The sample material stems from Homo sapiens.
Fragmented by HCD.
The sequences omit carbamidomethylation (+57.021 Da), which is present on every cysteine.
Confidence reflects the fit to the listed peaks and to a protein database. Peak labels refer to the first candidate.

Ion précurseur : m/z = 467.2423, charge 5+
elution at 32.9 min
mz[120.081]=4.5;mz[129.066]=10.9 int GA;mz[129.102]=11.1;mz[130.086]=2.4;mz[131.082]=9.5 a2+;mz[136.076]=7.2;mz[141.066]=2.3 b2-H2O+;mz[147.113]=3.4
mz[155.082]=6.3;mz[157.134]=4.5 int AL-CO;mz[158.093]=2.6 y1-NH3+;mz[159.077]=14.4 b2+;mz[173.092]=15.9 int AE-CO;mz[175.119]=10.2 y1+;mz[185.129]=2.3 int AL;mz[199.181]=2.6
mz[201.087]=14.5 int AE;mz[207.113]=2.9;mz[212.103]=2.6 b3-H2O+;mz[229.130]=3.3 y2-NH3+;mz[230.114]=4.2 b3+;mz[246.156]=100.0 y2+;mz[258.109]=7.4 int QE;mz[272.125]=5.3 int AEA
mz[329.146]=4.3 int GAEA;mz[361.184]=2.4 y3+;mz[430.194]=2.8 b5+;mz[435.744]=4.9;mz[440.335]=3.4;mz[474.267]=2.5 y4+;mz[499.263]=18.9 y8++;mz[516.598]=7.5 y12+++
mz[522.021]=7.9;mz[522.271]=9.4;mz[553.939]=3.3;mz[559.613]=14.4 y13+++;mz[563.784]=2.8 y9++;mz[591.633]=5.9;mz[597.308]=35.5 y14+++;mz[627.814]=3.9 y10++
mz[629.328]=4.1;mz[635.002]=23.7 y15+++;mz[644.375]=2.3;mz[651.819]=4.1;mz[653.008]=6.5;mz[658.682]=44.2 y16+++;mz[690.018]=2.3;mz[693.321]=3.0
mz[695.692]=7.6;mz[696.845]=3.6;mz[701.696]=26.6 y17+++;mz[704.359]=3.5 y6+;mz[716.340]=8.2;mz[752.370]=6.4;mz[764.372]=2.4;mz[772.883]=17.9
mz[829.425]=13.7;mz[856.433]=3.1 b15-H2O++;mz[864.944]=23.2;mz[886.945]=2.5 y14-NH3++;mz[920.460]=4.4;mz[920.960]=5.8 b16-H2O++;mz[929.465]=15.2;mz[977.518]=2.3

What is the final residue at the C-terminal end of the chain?
It is arginine (R).

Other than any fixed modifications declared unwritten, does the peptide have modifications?
Negative.

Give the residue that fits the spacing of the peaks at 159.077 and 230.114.
Here the gap is 71.037, a match for alanine (A) with its residue mass of 71.037.

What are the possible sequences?
TGAEALLERHQEHRTEIDAR, firm, 99%

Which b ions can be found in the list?
b2, b3 and b5.